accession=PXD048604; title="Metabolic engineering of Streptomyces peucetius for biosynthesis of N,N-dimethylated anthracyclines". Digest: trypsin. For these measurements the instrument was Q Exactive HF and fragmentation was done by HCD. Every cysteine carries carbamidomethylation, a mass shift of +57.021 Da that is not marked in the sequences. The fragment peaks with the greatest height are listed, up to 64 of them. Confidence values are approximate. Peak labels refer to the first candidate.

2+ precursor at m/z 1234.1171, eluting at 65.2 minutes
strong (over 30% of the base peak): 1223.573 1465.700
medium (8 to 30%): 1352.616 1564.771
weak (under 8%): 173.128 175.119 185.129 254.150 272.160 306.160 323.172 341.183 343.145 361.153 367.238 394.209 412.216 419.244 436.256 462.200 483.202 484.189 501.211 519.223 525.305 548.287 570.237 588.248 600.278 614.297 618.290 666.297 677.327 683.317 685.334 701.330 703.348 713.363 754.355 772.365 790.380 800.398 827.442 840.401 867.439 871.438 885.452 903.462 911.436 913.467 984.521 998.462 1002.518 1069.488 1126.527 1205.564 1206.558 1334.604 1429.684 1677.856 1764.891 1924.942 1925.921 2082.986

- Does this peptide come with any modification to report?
  No reportable modification.

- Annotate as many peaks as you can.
  * 175.119 = y1
* 185.129 = b2
* 254.150 = b3-H2O
* 272.160 = b3
* 306.160 = y2
* 343.145 = internal CSL-H2O
* 361.153 = internal CSL
* 367.238 = b4-H2O
* 419.244 = y3
* 462.200 = internal TCSL
* 525.305 = b6-H2O
* 548.287 = y4
* 677.327 = y5
* 685.334 = b7-H2O
* 703.348 = b7
* 772.365 = b8-H2O
* 790.380 = b8
* 840.401 = y6
* 885.452 = b9-H2O
* 903.462 = b9
* 911.436 = y7
* 984.521 = b10-H2O
* 998.462 = y8
* 1126.527 = y10
* 1205.564 = y11-H2O
* 1206.558 = y11-NH3
* 1223.573 = y11
* 1334.604 = y12-H2O
* 1352.616 = y12
* 1465.700 = y13
* 1564.771 = y14
* 1677.856 = y15
* 1764.891 = y16
* 2082.986 = y19

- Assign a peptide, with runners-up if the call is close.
  ALSLGTCSLVLEPGASAYEELMR
Assignment confidence: very strong

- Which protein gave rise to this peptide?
  Carbohydrate kinase (OGH68_34225, A0ABY6IJF9), residues 121 to 143.